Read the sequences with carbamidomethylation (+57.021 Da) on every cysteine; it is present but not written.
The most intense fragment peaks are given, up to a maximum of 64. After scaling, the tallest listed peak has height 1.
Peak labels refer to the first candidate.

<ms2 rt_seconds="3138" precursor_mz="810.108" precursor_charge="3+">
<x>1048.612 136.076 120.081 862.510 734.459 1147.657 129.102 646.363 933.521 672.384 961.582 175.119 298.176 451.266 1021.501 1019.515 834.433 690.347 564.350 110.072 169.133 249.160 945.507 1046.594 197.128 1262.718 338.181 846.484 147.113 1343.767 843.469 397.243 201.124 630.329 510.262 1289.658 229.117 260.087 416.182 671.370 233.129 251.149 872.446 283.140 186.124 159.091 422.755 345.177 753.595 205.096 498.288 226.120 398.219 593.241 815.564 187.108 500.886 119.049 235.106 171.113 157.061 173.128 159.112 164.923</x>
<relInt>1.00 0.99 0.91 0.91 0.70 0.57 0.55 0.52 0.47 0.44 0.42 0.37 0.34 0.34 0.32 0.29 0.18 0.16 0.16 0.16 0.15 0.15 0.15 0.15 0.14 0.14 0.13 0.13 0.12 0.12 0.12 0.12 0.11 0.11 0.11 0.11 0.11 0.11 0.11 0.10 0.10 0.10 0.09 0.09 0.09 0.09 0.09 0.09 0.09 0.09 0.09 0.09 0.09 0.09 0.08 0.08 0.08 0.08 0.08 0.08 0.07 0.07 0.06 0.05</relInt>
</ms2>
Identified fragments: 175.119 is y1 +R, 338.181 is y2 +Y, 451.266 is y3 +I, 564.350 is y4 +I, 734.459 is y6 +GI, 862.510 is y7 +Q, 961.582 is y8 +V, 1048.612 is y9 +S, 260.087 is b3 +SDG, 671.370 is b7, 834.433 is b8 +Y, 1019.515 is b10 +QG, 510.262 is b10^2, 690.347 is b13^2 +FNV, 159.112 is internal-VS-CO, 171.113 is internal-GI, 186.124 is internal-KG, 187.108 is internal-VS, 205.096 is internal-GF, 120.081 is immonium F, 136.076 is immonium Y
Possible identities:
#1 SDGIKGLYQGFNVSVQGIIIYR as its M+1 isotope - 90%
Modifications: none | Formula: C111H175N29O32 | Calculated monoisotopic mass: 2426.2958 Da | From protein: ADP/ATP translocase 2 (SLC25A5, P05141) | Position in protein: 167-188 | Neutral mass: 2427.302 Da (M+1 peak) | Order taken from the database: S1-G3, I4-L7, Q9-G10, F11-V13, G17-I18

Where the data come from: The sample was taken from Homo sapiens. Proteins were digested with trypsin. Spectra were acquired by HCD fragmentation.